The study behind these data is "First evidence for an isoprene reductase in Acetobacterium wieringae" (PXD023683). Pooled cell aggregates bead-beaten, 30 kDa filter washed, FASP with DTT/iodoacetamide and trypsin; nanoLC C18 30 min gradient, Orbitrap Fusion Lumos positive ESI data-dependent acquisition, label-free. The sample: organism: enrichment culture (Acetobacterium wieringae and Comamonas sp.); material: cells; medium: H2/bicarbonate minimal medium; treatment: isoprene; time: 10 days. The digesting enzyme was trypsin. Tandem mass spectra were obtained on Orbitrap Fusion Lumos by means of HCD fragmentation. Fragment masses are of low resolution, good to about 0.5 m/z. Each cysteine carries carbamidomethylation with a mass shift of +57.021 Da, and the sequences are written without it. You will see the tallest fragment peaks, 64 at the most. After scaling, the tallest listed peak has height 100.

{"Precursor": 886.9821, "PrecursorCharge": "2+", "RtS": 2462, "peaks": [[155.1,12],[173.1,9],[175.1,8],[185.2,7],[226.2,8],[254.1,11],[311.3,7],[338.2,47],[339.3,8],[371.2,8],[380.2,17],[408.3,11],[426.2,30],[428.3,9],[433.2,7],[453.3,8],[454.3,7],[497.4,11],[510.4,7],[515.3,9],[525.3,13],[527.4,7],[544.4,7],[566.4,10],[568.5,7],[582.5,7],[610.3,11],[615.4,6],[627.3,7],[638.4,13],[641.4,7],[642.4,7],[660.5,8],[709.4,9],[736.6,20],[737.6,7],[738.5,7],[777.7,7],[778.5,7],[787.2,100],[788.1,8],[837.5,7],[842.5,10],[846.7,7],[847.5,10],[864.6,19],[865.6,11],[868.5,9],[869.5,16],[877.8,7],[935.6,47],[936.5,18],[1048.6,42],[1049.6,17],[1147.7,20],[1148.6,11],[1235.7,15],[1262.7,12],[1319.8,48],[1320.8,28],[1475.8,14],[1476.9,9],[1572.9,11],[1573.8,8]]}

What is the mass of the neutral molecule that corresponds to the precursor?
The calculation (m/z − 1.00728) × 2 returns 1771.950 Da.

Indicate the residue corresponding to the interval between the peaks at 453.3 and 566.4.
The spacing of 113.1 matches leucine or isoleucine (L/I), whose residue mass is 113.1.

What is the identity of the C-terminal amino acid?
The residue is arginine (R).

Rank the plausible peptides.
SLPGVGDVIAQGIIDYR (99%)

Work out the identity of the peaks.
m/z 173.1: a2
m/z 175.1: y1
m/z 338.2: y2
m/z 426.2: a5
m/z 453.3: y3
m/z 454.3: b5
m/z 566.4: y4
m/z 660.5: y12++
m/z 736.6: y6
m/z 737.6: y6 iso1
m/z 787.2: y15++
m/z 847.5: y7-NH3
m/z 864.6: y7
m/z 865.6: y7 iso1
m/z 935.6: y8
m/z 936.5: y8 iso1
m/z 1048.6: y9
m/z 1049.6: y9 iso1
m/z 1147.7: y10
m/z 1148.6: y10 iso1
m/z 1262.7: y11
m/z 1319.8: y12
m/z 1475.8: y14
m/z 1476.9: y14 iso1
m/z 1572.9: y15
m/z 1573.8: y15 iso1

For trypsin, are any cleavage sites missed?
Missed sites: 0.

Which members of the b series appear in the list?
b5.

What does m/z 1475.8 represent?
The ion observed at m/z 1475.8 is y14. It represents the last 14 residues (GVGDVIAQGIIDYR), charge 1+.

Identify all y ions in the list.
y1, y2, y3, y4, y6, y7, y8, y9, y10, y11, y12, y14 and y15.